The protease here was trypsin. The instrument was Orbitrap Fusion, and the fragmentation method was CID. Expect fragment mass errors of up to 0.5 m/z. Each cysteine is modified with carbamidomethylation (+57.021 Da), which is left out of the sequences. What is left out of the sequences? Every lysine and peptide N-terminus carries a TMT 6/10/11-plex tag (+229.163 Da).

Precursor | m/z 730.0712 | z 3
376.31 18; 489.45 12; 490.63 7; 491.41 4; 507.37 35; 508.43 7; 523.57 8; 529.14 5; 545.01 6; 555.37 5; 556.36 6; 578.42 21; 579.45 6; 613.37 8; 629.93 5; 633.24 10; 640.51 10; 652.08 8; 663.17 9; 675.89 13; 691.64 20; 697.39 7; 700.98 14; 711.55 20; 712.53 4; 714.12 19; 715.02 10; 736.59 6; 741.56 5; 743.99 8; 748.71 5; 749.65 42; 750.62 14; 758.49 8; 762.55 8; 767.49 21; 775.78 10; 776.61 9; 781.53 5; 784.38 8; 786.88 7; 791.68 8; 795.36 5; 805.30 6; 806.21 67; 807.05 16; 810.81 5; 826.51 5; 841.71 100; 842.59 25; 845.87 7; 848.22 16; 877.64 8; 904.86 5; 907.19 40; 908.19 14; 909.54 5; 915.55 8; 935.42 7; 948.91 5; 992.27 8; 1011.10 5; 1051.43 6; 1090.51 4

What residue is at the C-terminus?
K, lysine.

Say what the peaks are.
376.31 → y1
507.37 → y2
578.42 → y3
691.64 → y4
762.55 → y5
909.54 → y6
640.51 → b9++
714.12 → b10++
749.65 → b11++
806.21 → b12++
841.71 → b13++
907.19 → b14++
489.45 → y2-H2O
508.43 → y2 isotope
579.45 → y3 isotope

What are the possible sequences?
1) WQHLADLADFALAMK (very strong)